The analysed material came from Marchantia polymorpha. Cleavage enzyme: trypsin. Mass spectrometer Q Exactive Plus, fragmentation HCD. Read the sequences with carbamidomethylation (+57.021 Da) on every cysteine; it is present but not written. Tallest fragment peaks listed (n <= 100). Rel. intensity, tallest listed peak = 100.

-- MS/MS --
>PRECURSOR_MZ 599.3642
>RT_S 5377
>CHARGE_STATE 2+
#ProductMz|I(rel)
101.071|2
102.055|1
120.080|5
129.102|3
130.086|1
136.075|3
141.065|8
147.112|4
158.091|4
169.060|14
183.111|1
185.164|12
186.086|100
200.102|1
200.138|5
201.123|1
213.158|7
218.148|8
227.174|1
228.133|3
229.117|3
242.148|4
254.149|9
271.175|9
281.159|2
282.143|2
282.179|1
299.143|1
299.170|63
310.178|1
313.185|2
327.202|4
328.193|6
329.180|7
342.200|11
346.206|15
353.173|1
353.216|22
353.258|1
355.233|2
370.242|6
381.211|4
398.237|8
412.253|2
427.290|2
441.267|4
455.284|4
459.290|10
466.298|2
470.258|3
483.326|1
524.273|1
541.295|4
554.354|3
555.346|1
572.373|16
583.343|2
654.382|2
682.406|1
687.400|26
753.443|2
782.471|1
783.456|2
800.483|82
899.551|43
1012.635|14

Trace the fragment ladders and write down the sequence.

The precursor, m/z 599.3642 with charge state 2+, has neutral mass 1196.714 Da.

y ladder as read from the C-terminus, with water plus a proton (19.018) as the base:
y1 147.112: +128.094 = K
y2 218.148: +71.036 = A
y3 346.206: +128.058 = Q
y4 459.290: +113.084 = L/I
y5 572.373: +113.083 = L/I
y6 687.400: +115.027 = D
y7 800.483: +113.083 = L/I
y8 899.551: +99.068 = V
y9 1012.635: +113.084 = L/I
End of the y ladder to MH+: 185.09 = a mass that would fit A + N, or G + Q

b ions read from the N-terminal end; the starting point is a proton (1.007):
b2 186.086: +185.079 = a mass that would fit A + N, or G + Q
b3 299.170: +113.084 = L/I
b4 398.237: +99.067 = V

What the steps support is (185.079 Da)LVLDLLQAK; they leave the rest open. L is written for L/I.

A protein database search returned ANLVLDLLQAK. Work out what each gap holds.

AN weighs 185.080, for the gap of 185.079.
Its calculated mass is 1196.713 Da, and the precursor gives 1196.714.

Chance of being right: 99%
Marked peaks: 147.11 y1, 218.15 y2, 346.21 y3, 459.29 y4, 572.37 y5, 687.40 y6, 800.48 y7, 899.55 y8, 1012.64 y9, 186.09 b2, 299.17 b3, 398.24 b4, 129.10 y1-H2O, 130.09 y1-NH3, 200.14 y2-H2O, 201.12 y2-NH3, 328.19 y3-H2O, 329.18 y3-NH3, 555.35 y5-NH3, 782.47 y7-H2O, 783.46 y7-NH3, 169.06 b2-NH3, 281.16 b3-H2O, 282.14 b3-NH3, 381.21 b4-NH3, 158.09 a2, 271.18 a3, 370.24 a4, 185.16 internal LV-CO, 200.10 internal QA, 213.16 internal LV, 227.17 internal LL, 228.13 internal NL, 229.12 internal LD, 242.15 internal LQ, 313.19 internal LQA, 327.20 internal NLV, 342.20 internal LDL, 355.23 internal LLQ, 441.27 internal LVLD, 455.28 internal LDLL, 470.26 internal DLLQ, 101.07 imm Q